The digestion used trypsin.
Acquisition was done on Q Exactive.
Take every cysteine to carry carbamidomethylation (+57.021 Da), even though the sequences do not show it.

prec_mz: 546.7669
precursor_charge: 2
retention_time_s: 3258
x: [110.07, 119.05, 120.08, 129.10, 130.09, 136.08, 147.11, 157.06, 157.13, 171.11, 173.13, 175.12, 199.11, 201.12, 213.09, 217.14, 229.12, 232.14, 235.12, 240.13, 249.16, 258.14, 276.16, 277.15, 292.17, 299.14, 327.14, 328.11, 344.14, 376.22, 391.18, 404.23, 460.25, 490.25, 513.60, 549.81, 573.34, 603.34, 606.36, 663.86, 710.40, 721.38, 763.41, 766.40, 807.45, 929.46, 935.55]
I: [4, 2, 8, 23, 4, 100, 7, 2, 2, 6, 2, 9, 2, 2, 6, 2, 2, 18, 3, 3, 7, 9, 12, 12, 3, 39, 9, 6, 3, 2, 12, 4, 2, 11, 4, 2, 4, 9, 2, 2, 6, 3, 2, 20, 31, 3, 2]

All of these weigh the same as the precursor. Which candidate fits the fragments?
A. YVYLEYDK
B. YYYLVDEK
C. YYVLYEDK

YYYLVDEK, listed as B. b and y ions that find a matching peak: 2 for A, 8 for B and 5 for C.

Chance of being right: 99%
Interpreted peaks: 129.10 y1-H2O, 130.09 y1-NH3, 136.08 immonium Y, 147.11 y1, 249.16 internal YL-CO, 258.14 y2-H2O, 276.16 y2, 277.15 internal YL, 299.14 a2, 327.14 b2, 344.14 internal VDE, 376.22 internal YLV, 391.18 y3, 490.25 y4, 603.34 y5, 766.40 y6, 929.46 y7
Further peaks fit a co-eluting peptide: TPDDIYKPHLLDGR [z=3] - 175.12 y1, 199.11 b2, 232.14 y2, 460.25 y4, 573.34 y5, 710.40 y6, 807.45 y7, 935.55 y8